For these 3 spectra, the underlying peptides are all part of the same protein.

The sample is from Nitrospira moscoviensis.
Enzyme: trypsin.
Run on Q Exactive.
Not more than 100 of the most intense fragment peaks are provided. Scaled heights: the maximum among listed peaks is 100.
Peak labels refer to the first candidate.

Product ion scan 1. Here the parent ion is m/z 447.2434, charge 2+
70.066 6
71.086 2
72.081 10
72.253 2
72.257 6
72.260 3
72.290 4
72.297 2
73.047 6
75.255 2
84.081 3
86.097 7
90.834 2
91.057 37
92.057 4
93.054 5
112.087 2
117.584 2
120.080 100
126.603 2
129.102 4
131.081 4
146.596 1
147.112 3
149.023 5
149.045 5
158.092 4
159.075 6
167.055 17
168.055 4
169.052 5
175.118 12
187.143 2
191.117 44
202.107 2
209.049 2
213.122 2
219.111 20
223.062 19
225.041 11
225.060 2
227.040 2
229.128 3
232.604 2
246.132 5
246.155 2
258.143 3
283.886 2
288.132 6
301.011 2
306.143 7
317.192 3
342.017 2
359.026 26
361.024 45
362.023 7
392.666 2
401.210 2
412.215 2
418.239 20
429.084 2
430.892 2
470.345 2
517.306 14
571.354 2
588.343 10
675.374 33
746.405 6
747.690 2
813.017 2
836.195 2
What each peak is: 175.12 y1, 246.16 y2, 317.19 y3, 418.24 y4, 517.31 y5, 588.34 y6, 675.37 y7, 746.41 y8, 219.11 b2, 306.14 b3, 158.09 y1-NH3, 229.13 y2-NH3, 401.21 y4-NH3, 288.13 b3-H2O, 191.12 a2, 131.08 int(AS-CO), 159.08 int(AS), 258.14 int(SAV), 72.08 immonium V, 112.09 immonium R-NH3, 120.08 immonium F
Candidate peptides:
- FASAVTAAR (near certain, 99%)

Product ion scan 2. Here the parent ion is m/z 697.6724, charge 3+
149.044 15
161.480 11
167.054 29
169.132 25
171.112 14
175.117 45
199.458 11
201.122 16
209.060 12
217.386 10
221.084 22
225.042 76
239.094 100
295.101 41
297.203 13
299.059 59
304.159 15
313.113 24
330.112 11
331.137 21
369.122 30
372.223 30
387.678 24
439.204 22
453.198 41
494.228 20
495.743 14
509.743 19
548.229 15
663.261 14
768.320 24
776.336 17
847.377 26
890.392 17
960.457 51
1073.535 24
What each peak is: 175.12 y1, 304.16 y2, 548.23 y4, 663.26 y5, 776.34 y6, 847.38 y7, 960.46 y8, 1073.54 y9, 439.20 b4, 768.32 b7, 453.20 b8++, 509.74 b9++
Candidate peptides:
- LMHGEEAHLLLALDDEER (near certain, 99%)

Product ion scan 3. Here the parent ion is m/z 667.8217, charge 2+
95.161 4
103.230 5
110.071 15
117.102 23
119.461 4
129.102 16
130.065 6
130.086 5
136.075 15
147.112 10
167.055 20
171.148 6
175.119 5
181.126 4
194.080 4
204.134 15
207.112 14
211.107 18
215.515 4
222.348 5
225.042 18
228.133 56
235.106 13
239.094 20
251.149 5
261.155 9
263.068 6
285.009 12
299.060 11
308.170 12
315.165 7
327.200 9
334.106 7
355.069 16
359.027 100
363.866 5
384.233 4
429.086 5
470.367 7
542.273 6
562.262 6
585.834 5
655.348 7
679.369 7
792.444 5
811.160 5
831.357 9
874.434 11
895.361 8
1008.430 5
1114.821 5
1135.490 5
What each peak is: 147.11 y1, 261.16 y2, 562.26 y4, 895.36 y7, 228.13 b2, 327.20 b3, 129.10 y1-H2O, 130.09 y1-NH3, 831.36 y7-CH4SO, 211.11 b2-NH3, 334.11 int(DAM[Oxidation])
Candidate peptides:
- VQVIDAM[Oxidation]WDNK (near certain, 99%)

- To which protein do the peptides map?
  YokE-like PH domain-containing protein (NITMOv2_0928, A0A0K2G9U2).

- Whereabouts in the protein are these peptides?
  VQVIDAMWDNK (102-112), LMHGEEAHLLLALDDEER (125-142), FASAVTAAR (148-156).

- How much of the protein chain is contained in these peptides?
  Coverage by residue: 38 of 160 (24%).